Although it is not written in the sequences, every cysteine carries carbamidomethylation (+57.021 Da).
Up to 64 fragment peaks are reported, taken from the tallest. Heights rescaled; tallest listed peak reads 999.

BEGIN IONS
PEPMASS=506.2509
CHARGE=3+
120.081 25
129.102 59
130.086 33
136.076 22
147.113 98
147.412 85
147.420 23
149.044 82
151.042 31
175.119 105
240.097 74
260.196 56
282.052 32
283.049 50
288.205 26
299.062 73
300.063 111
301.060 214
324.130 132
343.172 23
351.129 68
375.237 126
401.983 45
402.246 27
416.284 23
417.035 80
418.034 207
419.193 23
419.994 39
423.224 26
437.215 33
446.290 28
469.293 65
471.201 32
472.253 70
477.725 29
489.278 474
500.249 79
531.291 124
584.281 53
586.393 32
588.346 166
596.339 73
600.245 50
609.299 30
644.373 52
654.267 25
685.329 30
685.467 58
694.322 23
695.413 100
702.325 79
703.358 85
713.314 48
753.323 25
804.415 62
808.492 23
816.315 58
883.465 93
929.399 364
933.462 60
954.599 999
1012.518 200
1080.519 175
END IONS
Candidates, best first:
- IGEHFETDVNSLR - confident
Modifications: none; Bonds covered: 10 of 12; Species: Trichoplusia ni; Order not fixed by the main ion series: G2-E3, T7-D8
Annotated peaks:
* 175.12 = y_1
* 288.21 = y_2
* 375.24 = y_3
* 489.28 = y_4
* 588.35 = y_5
* 804.42 = y_7
* 933.46 = y_8
* 1080.52 = y_9
* 609.30 = y_10++
* 702.33 = y_12++
* 437.22 = b_4
* 584.28 = b_5
* 929.40 = b_8
* 472.25 = y_4-NH3
* 500.25 = p-H2O+++
* 324.13 = GEH internal
* 471.20 = GEHF internal
* 120.08 = imm(F)

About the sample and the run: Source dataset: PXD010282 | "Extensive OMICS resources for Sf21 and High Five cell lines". Organisms in this study: Spodoptera frugiperda and Trichoplusia ni. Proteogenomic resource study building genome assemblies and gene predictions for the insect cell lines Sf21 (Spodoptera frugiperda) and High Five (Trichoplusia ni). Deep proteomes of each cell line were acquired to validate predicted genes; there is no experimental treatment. Sample details: strain: High Five; material: cells; extract: tryptic peptides, high pH reversed-phase prefractionated; method: MaxQuant Andromeda peak list, HCD FTMS. Protein digestion was performed with trypsin. These are deconvoluted peaks, so an ion of higher charge, the precursor included, can appear at its 1+ m/z.